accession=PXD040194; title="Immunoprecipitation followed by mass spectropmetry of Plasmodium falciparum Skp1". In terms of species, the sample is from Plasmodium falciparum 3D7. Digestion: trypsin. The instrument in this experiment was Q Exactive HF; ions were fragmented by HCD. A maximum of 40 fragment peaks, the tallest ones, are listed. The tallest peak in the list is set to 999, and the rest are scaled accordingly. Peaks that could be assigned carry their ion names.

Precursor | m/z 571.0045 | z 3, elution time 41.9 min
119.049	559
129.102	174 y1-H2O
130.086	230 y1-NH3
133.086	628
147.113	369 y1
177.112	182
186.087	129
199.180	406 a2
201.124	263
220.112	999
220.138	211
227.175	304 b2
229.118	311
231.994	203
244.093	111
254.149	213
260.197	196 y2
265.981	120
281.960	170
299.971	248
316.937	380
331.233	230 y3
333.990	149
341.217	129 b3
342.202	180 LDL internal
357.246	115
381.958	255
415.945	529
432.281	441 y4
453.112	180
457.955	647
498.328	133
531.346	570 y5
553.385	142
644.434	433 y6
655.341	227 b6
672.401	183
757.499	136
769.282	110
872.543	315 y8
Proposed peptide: ILNANEALDLLVTAIK (confidence 0.99)
PTMs: none; Elemental formula: C77H135N19O24; Theoretical neutral mass: 1709.9927 Da; Mass error: -0.6 ppm; Cleavages seen: 10 of 15; Protein match: Enolase (ENO, Q8IJN7); Position in protein: 225-240; Organism: Plasmodium falciparum; Cleavage: one end was not made by the enzyme